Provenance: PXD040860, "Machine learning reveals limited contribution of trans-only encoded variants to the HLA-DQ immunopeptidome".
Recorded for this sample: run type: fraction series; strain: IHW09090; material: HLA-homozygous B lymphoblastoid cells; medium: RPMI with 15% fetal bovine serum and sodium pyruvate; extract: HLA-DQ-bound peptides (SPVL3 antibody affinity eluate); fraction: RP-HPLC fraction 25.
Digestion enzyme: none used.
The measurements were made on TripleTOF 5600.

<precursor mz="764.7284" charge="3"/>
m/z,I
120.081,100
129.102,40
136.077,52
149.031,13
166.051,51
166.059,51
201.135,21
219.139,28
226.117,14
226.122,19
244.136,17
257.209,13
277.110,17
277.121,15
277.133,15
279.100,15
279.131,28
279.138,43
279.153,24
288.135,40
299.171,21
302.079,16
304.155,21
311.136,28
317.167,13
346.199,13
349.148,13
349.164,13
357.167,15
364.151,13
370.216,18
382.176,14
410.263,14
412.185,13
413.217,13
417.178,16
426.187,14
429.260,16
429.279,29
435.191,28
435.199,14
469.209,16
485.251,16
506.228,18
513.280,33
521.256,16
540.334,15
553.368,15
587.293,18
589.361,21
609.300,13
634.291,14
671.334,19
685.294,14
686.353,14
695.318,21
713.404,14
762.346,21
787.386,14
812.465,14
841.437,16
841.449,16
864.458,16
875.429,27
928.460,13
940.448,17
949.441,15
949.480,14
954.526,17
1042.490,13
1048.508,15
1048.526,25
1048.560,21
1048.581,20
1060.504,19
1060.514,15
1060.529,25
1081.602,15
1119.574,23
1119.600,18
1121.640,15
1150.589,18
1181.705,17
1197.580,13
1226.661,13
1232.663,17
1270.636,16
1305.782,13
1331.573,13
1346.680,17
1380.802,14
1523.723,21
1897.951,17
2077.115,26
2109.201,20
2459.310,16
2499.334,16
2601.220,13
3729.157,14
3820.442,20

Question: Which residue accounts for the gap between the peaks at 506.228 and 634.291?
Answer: Measured gap 128.063 versus residue mass 128.059: a match to glutamine (Q).

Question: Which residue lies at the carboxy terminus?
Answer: Methionine (M).

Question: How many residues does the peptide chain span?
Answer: Length: 22 residues.

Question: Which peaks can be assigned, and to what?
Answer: y1 166.051, y2 279.138, y4 521.256, y8 949.480, y9 1048.526, y10 1119.574, y11 1232.663, y12 1346.680, b4 435.191, b5 506.228, b6 634.291, b8 762.346, b9 875.429, b11 1060.504, b3-H2O 288.135, b4-H2O 417.178, b10-H2O 928.460, b11-H2O 1042.490, int. LAN 299.171, int. SFE 364.151, int. QGAL 370.216, imm F 120.081

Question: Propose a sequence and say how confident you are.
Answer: ASFEAQGALANIAVDKANLEIM(ox) (prob. 99%)